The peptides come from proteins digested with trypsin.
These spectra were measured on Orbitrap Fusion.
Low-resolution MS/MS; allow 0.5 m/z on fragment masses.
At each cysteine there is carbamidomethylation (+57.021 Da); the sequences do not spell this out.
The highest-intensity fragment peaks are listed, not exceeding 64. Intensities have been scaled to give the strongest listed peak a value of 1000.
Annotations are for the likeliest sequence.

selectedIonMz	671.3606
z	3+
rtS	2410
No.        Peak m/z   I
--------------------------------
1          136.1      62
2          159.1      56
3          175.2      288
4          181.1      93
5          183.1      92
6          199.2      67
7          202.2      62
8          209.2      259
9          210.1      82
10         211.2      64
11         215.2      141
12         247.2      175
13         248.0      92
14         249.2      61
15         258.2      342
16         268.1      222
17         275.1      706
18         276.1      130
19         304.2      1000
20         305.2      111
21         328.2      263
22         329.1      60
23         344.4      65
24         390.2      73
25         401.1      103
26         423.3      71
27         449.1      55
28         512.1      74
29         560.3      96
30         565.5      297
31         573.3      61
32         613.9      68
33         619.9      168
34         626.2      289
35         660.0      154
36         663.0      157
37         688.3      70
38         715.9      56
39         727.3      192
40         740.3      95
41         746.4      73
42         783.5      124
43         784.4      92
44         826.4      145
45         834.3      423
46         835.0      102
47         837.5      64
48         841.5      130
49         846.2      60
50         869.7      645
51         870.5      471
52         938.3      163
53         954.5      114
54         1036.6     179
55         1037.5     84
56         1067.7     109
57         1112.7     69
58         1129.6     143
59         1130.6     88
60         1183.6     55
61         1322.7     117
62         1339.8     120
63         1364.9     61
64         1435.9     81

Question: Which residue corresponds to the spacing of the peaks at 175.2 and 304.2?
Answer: The two peaks differ by 129.0; this matches glutamate (E), residue mass 129.0.

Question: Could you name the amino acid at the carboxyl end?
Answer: R (arginine).

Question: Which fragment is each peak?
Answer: 175.2 y1 | 304.2 y2 | 688.3 y5 | 1129.6 y10 | 565.5 y10²⁺ | 1339.8 y12 | 727.3 y13²⁺ | 783.5 y14²⁺ | 834.3 y15²⁺ | 869.7 y16²⁺ | 938.3 y17²⁺ | 275.1 b2 | 560.3 b5 | 663.0 b13²⁺ | 401.1 y3-H2O | 1112.7 y10-NH3 | 1322.7 y12-NH3 | 846.2 b16-H2O²⁺ | 247.2 a2 | 1130.6 y10 iso1

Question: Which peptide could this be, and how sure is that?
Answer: HHATLIPLPGGTEIRDER
Match confidence: almost certain, 99%

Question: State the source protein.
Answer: Conserved transmembrane ATP-binding protein ABC transporter (MSMEI_1603, I7G4H0), residues 283 to 300 (not unique: other genes encoding it, 1).

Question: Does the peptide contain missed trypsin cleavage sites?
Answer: 1, namely after R15.

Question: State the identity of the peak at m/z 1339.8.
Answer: Assignment for m/z 1339.8: y12, i.e. the last 12 residues (PLPGGTEIRDER), charge 1+.

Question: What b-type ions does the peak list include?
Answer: b2, b5 and b13.